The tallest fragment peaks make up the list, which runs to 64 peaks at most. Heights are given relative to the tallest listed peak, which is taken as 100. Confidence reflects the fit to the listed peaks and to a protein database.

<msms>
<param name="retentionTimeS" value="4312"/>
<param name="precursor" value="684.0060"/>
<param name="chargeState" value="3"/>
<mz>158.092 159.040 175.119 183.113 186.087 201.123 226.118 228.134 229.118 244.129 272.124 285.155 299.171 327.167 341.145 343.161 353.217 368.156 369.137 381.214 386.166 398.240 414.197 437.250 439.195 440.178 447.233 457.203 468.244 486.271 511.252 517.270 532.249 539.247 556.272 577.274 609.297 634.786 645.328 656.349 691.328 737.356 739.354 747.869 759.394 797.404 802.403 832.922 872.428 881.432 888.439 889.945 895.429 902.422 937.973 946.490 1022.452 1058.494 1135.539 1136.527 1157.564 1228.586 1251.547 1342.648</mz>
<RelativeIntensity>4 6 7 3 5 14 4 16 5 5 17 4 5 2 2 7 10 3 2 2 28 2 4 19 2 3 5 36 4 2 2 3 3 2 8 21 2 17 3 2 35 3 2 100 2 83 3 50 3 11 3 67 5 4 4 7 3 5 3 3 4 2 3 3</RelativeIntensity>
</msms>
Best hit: [Carbamyl]-DINAVLIDMERQGDVYR
Estimated probability: 80%
Competing matches: nothing close
Observed mass: 2048.996 Da
Peak assignments: 158.09 y1-NH3 | 159.04 b1 | 175.12 y1 | 186.09 int NA | 201.12 int ID-CO | 228.13 int IN | 229.12 int ID | 244.13 a2 | 272.12 b2 | 285.16 int NAV | 299.17 int INA | 368.16 b3-H2O | 369.14 b3-NH3 | 386.17 b3 | 398.24 int INAV | 437.25 y3 | 439.20 b4-H2O | 440.18 b4-NH3 | 447.23 y7²⁺ | 457.20 b4 | 539.25 b5-NH3 | 556.27 b5 | 577.27 y9²⁺ | 609.30 y5 | 634.79 y10²⁺ | 691.33 y11²⁺ | 737.36 y6 | 739.35 y12-NH3²⁺ | 747.87 y12²⁺ | 797.40 y13²⁺ | 832.92 y14²⁺ | 881.43 y15-NH3²⁺ | 889.95 y15²⁺ | 937.97 y16-NH3²⁺ | 946.49 y16²⁺ | 1135.54 y9-H2O | 1251.55 y10-NH3

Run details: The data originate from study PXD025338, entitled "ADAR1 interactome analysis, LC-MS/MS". The sample originates from Homo sapiens. The sample: strain: HEK-293T; material: cells. Digestion protease: trypsin. Instrument used: Q Exactive. Fragmentation used: HCD.